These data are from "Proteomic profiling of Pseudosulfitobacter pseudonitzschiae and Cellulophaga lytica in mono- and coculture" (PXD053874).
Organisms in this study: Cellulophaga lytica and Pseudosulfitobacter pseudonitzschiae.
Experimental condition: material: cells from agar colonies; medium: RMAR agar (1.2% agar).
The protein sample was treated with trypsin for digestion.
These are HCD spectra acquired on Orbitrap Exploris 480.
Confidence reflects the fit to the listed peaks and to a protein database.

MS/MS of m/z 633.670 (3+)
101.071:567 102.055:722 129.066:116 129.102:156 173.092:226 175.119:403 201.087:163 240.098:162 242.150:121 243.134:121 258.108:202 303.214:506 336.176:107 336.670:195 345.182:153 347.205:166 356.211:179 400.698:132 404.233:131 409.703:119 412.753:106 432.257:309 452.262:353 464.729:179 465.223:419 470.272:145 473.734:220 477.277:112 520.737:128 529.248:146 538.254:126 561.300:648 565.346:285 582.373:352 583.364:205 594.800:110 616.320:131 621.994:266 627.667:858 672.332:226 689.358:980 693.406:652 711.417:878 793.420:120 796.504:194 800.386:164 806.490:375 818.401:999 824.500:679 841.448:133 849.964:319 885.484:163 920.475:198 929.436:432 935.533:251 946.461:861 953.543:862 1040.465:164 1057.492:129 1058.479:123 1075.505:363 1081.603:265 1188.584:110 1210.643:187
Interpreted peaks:
Imm-Q 101.07
a1 102.06
a2 173.09
y1 175.12
b2 201.09
int. EQ-H2O 240.10
int. LQ 242.15
int. LE 243.13
int. EQ 258.11
y2 303.21
y5-H2O 2+ 336.18
y5-NH3 2+ 336.67
y5 2+ 345.18
b6-H2O 2+ 347.21
b6 2+ 356.21
y6-H2O 2+ 400.70
y6 2+ 409.70
b7 2+ 412.75
y3 432.26
b4-H2O 452.26
y7-H2O 2+ 464.73
y7-NH3 2+ 465.22
b4 470.27
y7 2+ 473.73
b8 2+ 477.28
y8-H2O 2+ 529.25
y8 2+ 538.25
y4 561.30
b5-H2O 565.35
y9 2+ 594.80
parent-H2O 3+ 627.67
y5-NH3 672.33
y5 689.36
b6-H2O 693.41
b6 711.42
y12 2+ 793.42
a7 796.50
y6-H2O 800.39
b7-H2O 806.49
y6 818.40
b7 824.50
y13-NH3 2+ 841.45
y13 2+ 849.96
y14 2+ 885.48
y7-NH3 929.44
b8-H2O 935.53
y7 946.46
b8 953.54
y8-H2O 1057.49
y8-NH3 1058.48
y8 1075.51
b9 1081.60
y9 1188.58
b10 1210.64
Sequence: EALRLQLEQEQEEKR (99%)
PTMs: none
Elemental formula: C79H135N25O29
Calculated mass: 1897.9858 Da
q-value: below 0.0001
Species: Cellulophaga lytica
Observed mass: 1897.988 Da
Stretches of unproven order: L5-Q6